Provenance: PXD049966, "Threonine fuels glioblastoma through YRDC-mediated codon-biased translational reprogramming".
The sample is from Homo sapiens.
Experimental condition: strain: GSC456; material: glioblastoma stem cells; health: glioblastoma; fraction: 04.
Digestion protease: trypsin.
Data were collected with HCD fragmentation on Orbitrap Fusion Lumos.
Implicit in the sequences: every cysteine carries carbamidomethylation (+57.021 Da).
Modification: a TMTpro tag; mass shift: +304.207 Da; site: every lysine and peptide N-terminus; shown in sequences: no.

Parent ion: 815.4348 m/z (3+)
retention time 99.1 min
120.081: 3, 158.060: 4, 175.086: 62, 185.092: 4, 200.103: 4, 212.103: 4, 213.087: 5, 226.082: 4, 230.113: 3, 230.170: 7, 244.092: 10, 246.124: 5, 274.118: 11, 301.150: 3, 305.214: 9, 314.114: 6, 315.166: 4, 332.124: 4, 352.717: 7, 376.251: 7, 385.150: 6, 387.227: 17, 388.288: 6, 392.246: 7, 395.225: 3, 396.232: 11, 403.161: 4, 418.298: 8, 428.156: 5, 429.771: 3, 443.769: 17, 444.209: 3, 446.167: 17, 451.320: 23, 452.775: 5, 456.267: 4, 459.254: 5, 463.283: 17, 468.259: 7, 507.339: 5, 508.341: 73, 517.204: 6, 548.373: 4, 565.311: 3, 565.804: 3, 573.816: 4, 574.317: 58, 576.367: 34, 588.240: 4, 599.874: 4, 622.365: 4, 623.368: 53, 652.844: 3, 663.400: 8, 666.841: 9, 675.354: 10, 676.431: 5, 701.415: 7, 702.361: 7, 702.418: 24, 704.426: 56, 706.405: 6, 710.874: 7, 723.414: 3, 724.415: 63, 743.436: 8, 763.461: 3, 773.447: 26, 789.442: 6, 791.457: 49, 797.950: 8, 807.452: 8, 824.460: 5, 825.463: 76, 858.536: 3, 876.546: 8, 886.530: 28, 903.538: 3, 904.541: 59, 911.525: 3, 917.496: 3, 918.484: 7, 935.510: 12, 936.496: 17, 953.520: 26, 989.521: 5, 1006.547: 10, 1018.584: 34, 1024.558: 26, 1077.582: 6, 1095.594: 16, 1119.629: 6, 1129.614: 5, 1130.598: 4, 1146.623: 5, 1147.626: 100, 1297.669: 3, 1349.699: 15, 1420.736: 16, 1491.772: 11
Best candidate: SALQSINEW(ox)AAQTTDGK
ID confidence: 0.90
Chemical formula: C93[13C]14H172N24[15N]4O36
Calculated monoisotopic mass: 2443.2840 Da
Explained intensity: 72%
Bonds covered: 16 of 16
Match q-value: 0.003
Measured neutral mass: 2443.283 Da
What each peak is:
* 200.103 = internal-AQ
* 212.103 = internal-QT-H2O
* 226.082 = internal-NE-H2O
* 230.113 = internal-QT
* 244.092 = internal-NE
* 246.124 = internal-W(ox)A-CO
* 274.118 = internal-W(ox)A
* 301.150 = internal-AQT
* 305.214 = whole tag
* 314.114 = internal-EW(ox)-H2O
* 315.166 = internal-SIN
* 332.124 = internal-EW(ox)
* 385.150 = internal-EW(ox)A-H2O
* 392.246 = b1
* 403.161 = internal-EW(ox)A
* 428.156 = internal-NEW(ox)-H2O
* 444.209 = internal-SINE
* 446.167 = internal-NEW(ox)
* 451.320 = y1
* 463.283 = b2
* 468.259 = y6-H2O 2+
* 508.341 = y2
* 517.204 = internal-NEW(ox)A
* 548.373 = a3
* 576.367 = b3
* 623.368 = y3
* 676.431 = a4
* 704.426 = b4
* 706.405 = y4-H2O
* 724.415 = y4
* 763.461 = a5
* 773.447 = b5-H2O
* 791.457 = b5
* 807.452 = y5-H2O
* 825.463 = y5
* 876.546 = a6
* 886.530 = b6-H2O
* 904.541 = b6
* 935.510 = y6-H2O
* 936.496 = y6-NH3
* 953.520 = y6
* 1006.547 = y7-H2O
* 1018.584 = b7
* 1024.558 = y7
* 1077.582 = y8-H2O
* 1095.594 = y8
* 1119.629 = a8
* 1129.614 = b8-H2O
* 1130.598 = b8-NH3
* 1147.626 = b8
* 1297.669 = y9
* 1349.699 = b9
* 1420.736 = b10
* 1491.772 = b11